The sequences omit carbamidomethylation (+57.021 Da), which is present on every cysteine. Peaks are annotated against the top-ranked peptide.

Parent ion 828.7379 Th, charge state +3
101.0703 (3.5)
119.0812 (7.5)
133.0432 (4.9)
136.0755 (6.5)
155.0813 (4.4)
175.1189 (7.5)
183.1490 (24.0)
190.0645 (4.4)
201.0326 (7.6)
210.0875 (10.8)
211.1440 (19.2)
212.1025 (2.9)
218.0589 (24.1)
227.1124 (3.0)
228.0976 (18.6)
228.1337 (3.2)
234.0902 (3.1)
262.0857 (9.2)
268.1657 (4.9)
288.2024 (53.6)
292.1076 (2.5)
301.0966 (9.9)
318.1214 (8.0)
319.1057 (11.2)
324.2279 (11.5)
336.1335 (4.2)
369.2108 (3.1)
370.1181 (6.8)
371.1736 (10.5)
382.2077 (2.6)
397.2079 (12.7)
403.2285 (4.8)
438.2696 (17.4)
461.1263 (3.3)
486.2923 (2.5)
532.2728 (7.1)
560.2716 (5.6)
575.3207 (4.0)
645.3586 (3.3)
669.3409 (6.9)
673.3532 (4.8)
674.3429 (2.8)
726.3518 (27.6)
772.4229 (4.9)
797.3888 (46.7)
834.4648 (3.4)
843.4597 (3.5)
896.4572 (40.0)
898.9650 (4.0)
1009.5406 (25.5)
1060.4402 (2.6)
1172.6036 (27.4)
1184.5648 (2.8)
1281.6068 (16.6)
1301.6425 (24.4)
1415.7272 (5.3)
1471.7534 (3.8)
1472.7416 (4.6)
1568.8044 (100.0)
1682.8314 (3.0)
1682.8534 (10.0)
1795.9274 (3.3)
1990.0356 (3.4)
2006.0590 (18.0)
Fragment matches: {"y1+": 175.1189, "y2+": 288.2024, "y3+": 403.2285, "y4+": 532.2728, "y6+": 726.3518, "y7+": 797.3888, "y8+": 896.4572, "y9+": 1009.5406, "y10+": 1172.6036, "y11+": 1301.6425, "y13+": 1471.7534, "y14+": 1568.8044, "y15+": 1682.8534, "y16+": 1795.9274, "y18+": 2006.0590, "b2+": 218.0589, "b3+": 319.1057, "b3-H2O+": 301.0966, "b4-H2O+": 461.1263, "a2+": 190.0645, "int. PG": 155.0813, "int. PI-CO": 183.1490, "int. PI": 211.1440, "int. NP": 212.1025, "int. LN": 228.1337, "int. CT-CO": 234.0902, "int. CT": 262.0857, "int. PGL": 268.1657, "int. PIL": 324.2279, "int. CPI": 371.1736, "int. LNPG": 382.2077, "int. PGLE": 397.2079, "int. PILN": 438.2696, "int. PGLEY": 560.2716, "int. PGLEYL": 673.3532, "Imm-C(cam)": 133.0432, "Imm-Y": 136.0755}
Candidate peptides:
1. GCTCPILNPGLEYLVAGHEDIR 99%
Mods: only the fixed ones
Calculated monoisotopic mass: 2483.1937 Da
Mass error: -0.7 ppm
Backbone bonds with an ion: 17 of 21
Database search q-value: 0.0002
Measured neutral mass: 2483.192 Da
Order taken from the database: G1-C2, P5-I6, G10-L11, G17-H18

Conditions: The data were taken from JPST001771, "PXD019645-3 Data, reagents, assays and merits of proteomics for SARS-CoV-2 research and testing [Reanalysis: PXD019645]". Conditions of this sample: material: cells. Proteins were digested with trypsin. The measurements were made on Orbitrap Fusion Lumos.